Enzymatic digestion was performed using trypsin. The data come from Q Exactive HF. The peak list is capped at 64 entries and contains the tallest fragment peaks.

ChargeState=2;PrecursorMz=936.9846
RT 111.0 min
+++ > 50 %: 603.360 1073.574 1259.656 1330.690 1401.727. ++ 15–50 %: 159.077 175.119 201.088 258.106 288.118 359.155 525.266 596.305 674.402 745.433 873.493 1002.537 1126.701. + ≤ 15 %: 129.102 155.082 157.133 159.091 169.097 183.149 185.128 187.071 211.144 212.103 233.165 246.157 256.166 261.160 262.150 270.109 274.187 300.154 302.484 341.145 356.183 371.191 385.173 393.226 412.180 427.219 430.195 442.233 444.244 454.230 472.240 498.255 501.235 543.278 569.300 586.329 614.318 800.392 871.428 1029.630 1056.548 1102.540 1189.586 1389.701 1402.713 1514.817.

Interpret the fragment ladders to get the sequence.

The 2+ precursor at m/z 936.9846 corresponds to a neutral mass of 1871.955 Da.

Beginning at water plus a proton (19.018), read the y ions from the C-terminus:
y1 175.119: +156.101 = R
y2 246.157: +71.038 = A
y3 393.226: +147.069 = F
y5 603.360: +210.134 = maybe L/I + P; order not shown
y6 674.402: +71.042 = A
y7 745.433: +71.031 = A
y8 873.493: +128.060 = Q
y9 1002.537: +129.044 = E
y10 1073.574: +71.037 = A
y11 1259.656: +186.082 = W
y12 1330.690: +71.034 = A
y13 1401.727: +71.037 = A
y14 1514.817: +113.090 = L/I
From the end of the y ladder to the whole peptide (MH+): 358.14 = an unread stretch

The b ladder begins at 1.007 (a proton) and is read from the N-terminus:
b2 159.077: +158.070 = maybe A + S, or G + T; order not shown
b3 288.118: +129.041 = E
b4 359.155: +71.037 = A
b5 472.240: +113.085 = L/I
b6 543.278: +71.038 = A
b7 614.318: +71.040 = A
b8 800.392: +186.074 = W
b9 871.428: +71.036 = A

Sequence with mass gaps: [158.070 Da]EALAAWAEQAA[210.134 Da]FAR. L stands for leucine or isoleucine, which have the same mass.

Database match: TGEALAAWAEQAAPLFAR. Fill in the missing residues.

158.070: TG, 158.069 by calculation
210.134: PL, 210.137 by calculation
The peptide's calculated mass is 1871.953 Da.

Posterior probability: 0.99
Identified fragments: y1 175.119; y2 246.157; y3 393.226; y5 603.360; y6 674.402; y7 745.433; y8 873.493; y9 1002.537; y10 1073.574; y11 1259.656; y12 1330.690; y13 1401.727; y14 1514.817; b2 159.077; b3 288.118; b4 359.155; b5 472.240; b6 543.278; b7 614.318; b8 800.392; b9 871.428; y5-NH3 586.329; y10-NH3 1056.548; b3-H2O 270.109; b4-H2O 341.145; b5-H2O 454.230; b6-H2O 525.266; b7-H2O 596.305; a5 444.244; int(AL-CO) 157.133; int(AP) 169.097; int(PL-CO) 183.149; int(AL) 185.128; int(GE) 187.071; int(EA) 201.088; int(PL) 211.144; int(LF-CO) 233.165; int(ALA) 256.166; int(LF) 261.160; int(GEAL) 371.191; immonium W 159.091